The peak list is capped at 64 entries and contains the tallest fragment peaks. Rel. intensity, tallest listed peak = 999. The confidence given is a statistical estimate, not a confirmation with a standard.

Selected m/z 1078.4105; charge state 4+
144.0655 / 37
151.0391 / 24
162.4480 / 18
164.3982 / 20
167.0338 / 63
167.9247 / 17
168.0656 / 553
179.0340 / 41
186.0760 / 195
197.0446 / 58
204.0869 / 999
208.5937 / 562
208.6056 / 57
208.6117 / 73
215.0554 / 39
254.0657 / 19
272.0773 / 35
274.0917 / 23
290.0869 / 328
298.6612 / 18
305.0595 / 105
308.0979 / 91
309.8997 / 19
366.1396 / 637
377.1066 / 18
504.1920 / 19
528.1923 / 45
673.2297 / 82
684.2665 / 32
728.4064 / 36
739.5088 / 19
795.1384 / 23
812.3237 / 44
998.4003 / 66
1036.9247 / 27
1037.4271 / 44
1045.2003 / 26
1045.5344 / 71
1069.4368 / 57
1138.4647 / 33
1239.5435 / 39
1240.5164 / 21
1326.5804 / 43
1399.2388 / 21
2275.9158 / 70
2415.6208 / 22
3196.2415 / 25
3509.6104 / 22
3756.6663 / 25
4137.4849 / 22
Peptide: EGN(HexNAc4Hex5NeuGc2)C(cam)SAQSGLAWQDC(cam)DFK isolated at M+1 (confidence 90%)
Formula: C169H261N31O95S2
Calculated monoisotopic mass: 4308.5987 Da
Explained intensity: 67%
Cleavages seen: 6 of 17
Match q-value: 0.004
Organism: Mus musculus
Observed mass: 4309.613 Da (M+1 peak)
Order not fixed by the main ion series: E1-Q7, G9-L10, D14-K18
Assignments:
HexNAc fragment oxonium	144.07
HexNAc-2H2O oxonium	168.07
HexNAc-H2O oxonium	186.08
HexNAc oxonium	204.09
NeuGc-H2O oxonium	290.09
NeuGc oxonium	308.10
HexHexNAc oxonium	366.14
Hex2HexNAc oxonium	528.19
y5	684.27
y6	812.32
y7	998.40
Y0^2+	1036.92
Y0^2+ M+1	1037.43
y8	1069.44
Y1^2+	1138.46
y10	1239.54
y11	1326.58
Y1	2275.92

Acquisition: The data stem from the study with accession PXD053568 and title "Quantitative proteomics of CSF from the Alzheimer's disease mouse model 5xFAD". In terms of species, the sample is from Mus musculus. Recorded for this sample: material: cerebrospinal fluid. The enzyme used for digestion was trypsin. Setup: Q Exactive HF, HCD.